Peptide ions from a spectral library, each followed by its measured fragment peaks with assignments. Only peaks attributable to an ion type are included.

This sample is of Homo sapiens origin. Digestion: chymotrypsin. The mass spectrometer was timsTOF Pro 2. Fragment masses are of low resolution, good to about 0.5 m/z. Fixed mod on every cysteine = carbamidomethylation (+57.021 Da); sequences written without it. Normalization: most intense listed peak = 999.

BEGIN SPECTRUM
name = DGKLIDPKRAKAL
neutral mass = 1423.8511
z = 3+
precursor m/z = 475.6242
(283.17,91) <b3-H2O>;
(301.18,96) <b3>;
(392.29,999) <y7++>;
(396.25,86) <b4-H2O>;
(414.26,234) <b4>;
(415.26,42) <b4 iso1>;
(437.31,96) <y12+++>;
(449.81,61) <y8++>;
(506.35,141) <y9++>;
(527.34,157) <b5>;
(558.40,85) <y5>;
(562.89,174) <y10++>;
(626.93,47) <y11++>;
(642.36,578) <b6>;
(643.37,203) <b6 iso1>;
(686.49,117) <y6>;
(783.53,173) <y7>;
(784.53,35) <y7 iso1>;
(898.55,148) <y8>
END SPECTRUM
Probability: 99%

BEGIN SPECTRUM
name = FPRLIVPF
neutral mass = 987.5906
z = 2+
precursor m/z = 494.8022
(263.17,207) <y2>;
(514.34,90) <b4>;
(599.43,190) <a5>;
(627.42,349) <b5>;
(628.42,115) <b5 iso1>;
(698.49,385) <a6>;
(726.48,999) <b6>
END SPECTRUM
Probability: 99%

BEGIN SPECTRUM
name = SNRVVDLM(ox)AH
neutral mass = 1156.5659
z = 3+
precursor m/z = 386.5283
(227.15,74) <y2>;
(340.20,100) <b3-H2O>;
(341.19,132) <b3-NH3>;
(356.17,184) <y3-H2O>;
(358.21,889) <b3>;
(359.22,140) <b3 iso1>;
(374.18,202) <y3>;
(429.29,448) <a4>;
(440.26,161) <b4-NH3>;
(457.28,999) <b4>;
(458.28,410) <b4 iso1>;
(478.78,177) <y8++>;
(487.26,259) <y4>;
(535.80,142) <y9++>;
(538.29,356) <b5-H2O>;
(556.34,235) <b5>;
(602.28,898) <y5>;
(603.28,235) <y5 iso1>;
(671.36,500) <b6>;
(701.34,113) <y6>;
(702.34,61) <y6 iso1>
END SPECTRUM
Probability: 99%

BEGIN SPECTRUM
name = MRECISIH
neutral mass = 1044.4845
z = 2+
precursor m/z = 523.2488
(269.19,92) <y2>;
(271.16,92) <b2-NH3>;
(356.22,179) <y3>;
(389.20,135) <a3>;
(469.30,35) <y4>;
(514.27,91) <parent-H2O++>;
(549.25,60) <a4>;
(577.24,299) <b4>;
(578.25,70) <b4 iso1>;
(662.33,233) <a5>;
(690.32,254) <b5>;
(691.33,65) <b5 iso1>;
(749.36,242) <a6>;
(758.36,87) <y6>;
(759.34,243) <b6-H2O>;
(777.35,791) <b6>;
(872.42,47) <b7-H2O>;
(890.42,999) <b7>;
(897.42,53) <y7-NH3>
END SPECTRUM
Probability: 90%
Alternatives: MRECLSIH 10%

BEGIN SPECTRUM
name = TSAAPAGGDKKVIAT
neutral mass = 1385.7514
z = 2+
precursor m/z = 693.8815
(232.16,76) <a3>;
(242.15,340) <b3-H2O>;
(260.16,303) <b3>;
(286.17,121) <y3-H2O>;
(331.19,601) <b4>;
(428.24,188) <b5>;
(499.28,126) <b6>;
(528.32,83) <a7>;
(528.83,999) <y11++>;
(542.32,183) <b12++>;
(564.35,662) <y12++>;
(590.86,77) <y13-H2O++>;
(598.86,115) <b13++>;
(599.86,166) <y13++>;
(634.37,149) <b14++ or y14-H2O++>;
(643.37,71) <y14++>;
(659.46,158) <y6>;
(684.89,76) <parent-H2O++>;
(959.53,97) <y10>;
(1038.58,69) <y11-H2O>;
(1056.59,771) <y11>;
(1127.63,91) <y12>
END SPECTRUM
Probability: 99%

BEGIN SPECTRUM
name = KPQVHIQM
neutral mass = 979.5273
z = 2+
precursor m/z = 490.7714
(226.15,149) <b2>;
(391.24,124) <y3>;
(416.28,405) <b7++>;
(436.28,135) <b4-NH3>;
(453.31,451) <b4>;
(528.29,106) <y4>;
(572.35,93) <b5-H2O>;
(590.36,999) <b5>;
(627.35,85) <y5>;
(686.40,168) <b6-NH3>;
(703.44,925) <b6>;
(704.44,246) <b6 iso1>;
(737.39,74) <y6-H2O>;
(738.37,79) <y6-NH3>;
(755.39,201) <y6>;
(831.48,70) <b7>;
(835.42,165) <y7-NH3>;
(852.44,503) <y7>;
(853.43,77) <y7 iso1>
END SPECTRUM
Probability: 99%